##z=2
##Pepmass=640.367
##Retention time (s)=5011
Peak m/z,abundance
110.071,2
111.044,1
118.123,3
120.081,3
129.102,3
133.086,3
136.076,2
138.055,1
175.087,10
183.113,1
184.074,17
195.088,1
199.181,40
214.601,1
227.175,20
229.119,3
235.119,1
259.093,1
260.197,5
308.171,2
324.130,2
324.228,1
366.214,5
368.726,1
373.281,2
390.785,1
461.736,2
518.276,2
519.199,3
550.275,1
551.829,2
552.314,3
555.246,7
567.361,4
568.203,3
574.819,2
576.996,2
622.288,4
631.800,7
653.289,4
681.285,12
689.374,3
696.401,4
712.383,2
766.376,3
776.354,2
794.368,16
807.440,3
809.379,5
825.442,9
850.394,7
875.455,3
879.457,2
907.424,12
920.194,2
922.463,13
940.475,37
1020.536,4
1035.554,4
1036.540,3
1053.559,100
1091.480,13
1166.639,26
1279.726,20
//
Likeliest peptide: ILLDEEGHIKL
Confidence in the match: toss-up
Runners-up: ILLDEEGHIKI [toss-up]
Leucine and isoleucine cannot be told apart here.
Neutral mass: 1278.719 Da
Explained peaks (first sequence): 110.071: immonium H, 195.088: GH internal, 199.181: a2, 227.175: b2, 229.119: LD internal, 259.093: EE internal, 260.197: y2, 308.171: GHI internal, 324.130: EGH internal, 373.281: y3, 461.736: y8-H2O²⁺, 518.276: y9-H2O²⁺, 567.361: y5, 574.819: b10²⁺, 696.401: y6, 807.440: y7-H2O, 825.442: y7, 922.463: y8-H2O, 940.475: y8, 1020.536: b9, 1035.554: y9-H2O, 1036.540: y9-NH3, 1053.559: y9, 1166.639: y10, 1279.726: precursor

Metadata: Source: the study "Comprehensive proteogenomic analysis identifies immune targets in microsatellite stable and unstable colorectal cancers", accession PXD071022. Organism: Homo sapiens. Sample details: material: primary tumor tissue (rectum); clinical group: rectum adenocarcinoma; extract: HLA class I peptides (W6/32 immunoprecipitation). Data were acquired on peptides that had not been treated with a protease. Instrument | Orbitrap Ascend.